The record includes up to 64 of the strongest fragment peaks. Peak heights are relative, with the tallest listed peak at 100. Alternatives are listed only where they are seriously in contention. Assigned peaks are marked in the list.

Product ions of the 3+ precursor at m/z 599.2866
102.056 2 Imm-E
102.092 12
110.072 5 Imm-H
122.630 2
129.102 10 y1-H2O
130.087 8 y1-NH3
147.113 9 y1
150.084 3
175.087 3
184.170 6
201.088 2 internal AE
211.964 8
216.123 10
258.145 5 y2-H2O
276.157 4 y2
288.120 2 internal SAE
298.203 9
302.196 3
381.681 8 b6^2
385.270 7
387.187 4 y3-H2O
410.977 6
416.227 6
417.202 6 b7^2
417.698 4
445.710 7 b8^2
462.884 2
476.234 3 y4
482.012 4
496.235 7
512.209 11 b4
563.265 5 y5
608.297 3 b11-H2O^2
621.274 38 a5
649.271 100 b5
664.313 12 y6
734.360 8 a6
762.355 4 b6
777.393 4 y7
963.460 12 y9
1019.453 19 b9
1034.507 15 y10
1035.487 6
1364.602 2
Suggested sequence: (pyro)-QREDHIAGEITSAEEK (99%)
PTMs: cyclisation to pyroglutamate on the N-terminus; Chemical formula: C74H118N22O30; Protein: ATP synthase subunit b (atpF, P37814); Location: 45-60; Protein's organism: Bacillus subtilis; Order not shown by the fragments: Q1-D4, A13-E14

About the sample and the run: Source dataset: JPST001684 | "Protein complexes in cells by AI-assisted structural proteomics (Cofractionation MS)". Organism(s): Bacillus subtilis subsp. subtilis str. 168. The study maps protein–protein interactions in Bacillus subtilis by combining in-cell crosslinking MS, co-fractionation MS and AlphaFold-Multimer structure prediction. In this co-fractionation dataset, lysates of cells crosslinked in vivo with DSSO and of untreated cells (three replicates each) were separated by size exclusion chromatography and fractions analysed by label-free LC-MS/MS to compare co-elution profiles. B. subtilis 168 cells crosslinked in cell with DSSO or untreated, lysed, native size-exclusion co-fractionation, trypsin digestion, C18 cleanup; label-free LC-MS/MS on Q Exactive HF with Ultimate 3000, 90 min gradient; MaxQuant peak lists. Experimental condition: strain: 168. The proteins were cleaved with trypsin.